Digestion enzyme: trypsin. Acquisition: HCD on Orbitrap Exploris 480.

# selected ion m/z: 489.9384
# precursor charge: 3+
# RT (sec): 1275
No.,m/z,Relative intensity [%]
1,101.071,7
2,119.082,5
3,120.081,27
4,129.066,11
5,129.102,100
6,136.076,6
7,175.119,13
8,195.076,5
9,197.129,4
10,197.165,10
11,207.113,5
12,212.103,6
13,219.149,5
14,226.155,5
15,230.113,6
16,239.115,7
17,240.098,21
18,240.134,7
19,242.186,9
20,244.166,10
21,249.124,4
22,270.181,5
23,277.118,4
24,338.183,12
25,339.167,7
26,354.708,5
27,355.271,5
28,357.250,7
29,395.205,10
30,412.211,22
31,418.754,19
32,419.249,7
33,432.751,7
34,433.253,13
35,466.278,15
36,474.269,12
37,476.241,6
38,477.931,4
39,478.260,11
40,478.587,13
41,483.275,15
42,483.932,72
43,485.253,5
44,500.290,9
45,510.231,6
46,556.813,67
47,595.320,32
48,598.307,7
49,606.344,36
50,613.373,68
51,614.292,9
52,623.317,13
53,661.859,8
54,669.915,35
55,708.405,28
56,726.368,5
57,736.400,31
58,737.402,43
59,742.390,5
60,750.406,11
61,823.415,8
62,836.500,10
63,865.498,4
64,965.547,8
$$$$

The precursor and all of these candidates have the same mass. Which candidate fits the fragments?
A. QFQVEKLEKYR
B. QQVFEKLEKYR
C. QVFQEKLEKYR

Final answer: B, QQVFEKLEKYR.

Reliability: confident, 99%
Peak annotations: 101.071 = a1, 120.081 = immonium F, 136.076 = immonium Y, 175.119 = y1, 239.115 = b2-H2O, 240.098 = b2-NH3, 242.186 = int(KL), 249.124 = int(FE-CO), 277.118 = int(FE), 338.183 = y2, 339.167 = b3-NH3, 354.708 = y5++, 418.754 = y6++, 466.278 = y3, 474.269 = y7-H2O++, 483.275 = y7++, 483.932 = precursor-H2O+++, 485.253 = b4-H2O, 556.813 = y8++, 595.320 = y4, 606.344 = y9++, 614.292 = b5-H2O, 661.859 = y10-NH3++, 708.405 = y5, 742.390 = b6-H2O, 836.500 = y6, 965.547 = y7